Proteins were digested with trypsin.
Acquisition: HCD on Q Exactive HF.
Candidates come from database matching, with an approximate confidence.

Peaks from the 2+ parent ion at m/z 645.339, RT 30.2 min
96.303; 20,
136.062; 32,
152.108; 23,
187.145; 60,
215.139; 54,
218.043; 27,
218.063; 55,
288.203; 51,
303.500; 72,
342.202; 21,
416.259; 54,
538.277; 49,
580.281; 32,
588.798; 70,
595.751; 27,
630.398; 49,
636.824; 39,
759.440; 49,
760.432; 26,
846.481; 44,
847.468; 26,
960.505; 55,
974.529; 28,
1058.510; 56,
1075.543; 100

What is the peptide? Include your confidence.
LTDNSEVDRLK
Conf.: 99%

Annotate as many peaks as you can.
187.145	a2
215.139	b2
538.277	y9++
580.281	y10-NH3++
588.798	y10++
630.398	y5
636.824	prec-NH3++
759.440	y6
846.481	y7
960.505	y8
1058.510	y9-NH3
1075.543	y9

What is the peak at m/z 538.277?
The ion y9++ gives the peak at m/z 538.277; it corresponds to the last 9 residues (DNSEVDRLK), charge 2+.

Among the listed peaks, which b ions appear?
b2.